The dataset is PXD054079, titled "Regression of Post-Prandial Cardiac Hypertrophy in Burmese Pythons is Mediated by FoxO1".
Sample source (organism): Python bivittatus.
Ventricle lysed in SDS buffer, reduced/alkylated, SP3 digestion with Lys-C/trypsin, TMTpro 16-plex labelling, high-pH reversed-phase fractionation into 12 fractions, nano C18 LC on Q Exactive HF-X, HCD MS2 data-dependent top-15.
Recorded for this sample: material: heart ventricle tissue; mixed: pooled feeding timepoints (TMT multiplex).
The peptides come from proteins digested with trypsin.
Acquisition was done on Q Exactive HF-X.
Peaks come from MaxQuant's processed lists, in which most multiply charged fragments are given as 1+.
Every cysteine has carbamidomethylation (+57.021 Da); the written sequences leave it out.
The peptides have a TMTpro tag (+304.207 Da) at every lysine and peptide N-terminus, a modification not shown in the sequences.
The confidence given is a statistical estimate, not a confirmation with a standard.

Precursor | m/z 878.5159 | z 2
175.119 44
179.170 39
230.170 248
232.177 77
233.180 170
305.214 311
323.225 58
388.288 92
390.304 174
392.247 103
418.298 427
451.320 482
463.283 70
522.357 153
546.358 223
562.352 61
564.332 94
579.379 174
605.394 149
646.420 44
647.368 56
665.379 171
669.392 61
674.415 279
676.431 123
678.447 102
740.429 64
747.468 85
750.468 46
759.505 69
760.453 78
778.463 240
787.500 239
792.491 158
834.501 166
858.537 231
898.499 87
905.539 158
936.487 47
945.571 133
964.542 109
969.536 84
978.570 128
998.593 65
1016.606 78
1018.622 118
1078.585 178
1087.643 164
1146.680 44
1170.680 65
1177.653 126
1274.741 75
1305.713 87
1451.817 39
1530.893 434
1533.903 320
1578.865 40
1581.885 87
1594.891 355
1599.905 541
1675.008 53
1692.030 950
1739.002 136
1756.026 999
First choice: IQQLASAAM(ox)AK
How sure: 0.99
Next best: none close
Elemental formula: C64[13C]14H136N16[15N]4O22S; Error: -2.1 ppm; Explained intensity: 49%; Bond coverage: 10 of 10; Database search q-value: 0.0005; Protein match: ADP-ribosylation factor GTPase-activating protein 2 (ARFGAP2, A0A9F2R4D3); Residues whose order the peaks leave open: none
Identified fragments: 305.21 is intact tag, 390.30 is a1, 418.30 is b1, 451.32 is y1, 522.36 is y2, 546.36 is b2, 605.39 is y3-CH4SO, 646.42 is a3, 669.39 is y3, 674.42 is b3, 676.43 is y4-CH4SO, 740.43 is y4, 747.47 is y5-CH4SO, 759.51 is a4, 787.50 is b4, 834.50 is y6-CH4SO, 858.54 is b5, 898.50 is y6, 905.54 is y7-CH4SO, 945.57 is b6, 969.54 is y7, 998.59 is b7-H2O, 1016.61 is b7, 1018.62 is y8-CH4SO, 1087.64 is b8, 1146.68 is y9-CH4SO, 1170.68 is b9-CH4SO, 1274.74 is y10-CH4SO, 1305.71 is b10, 1756.03 is p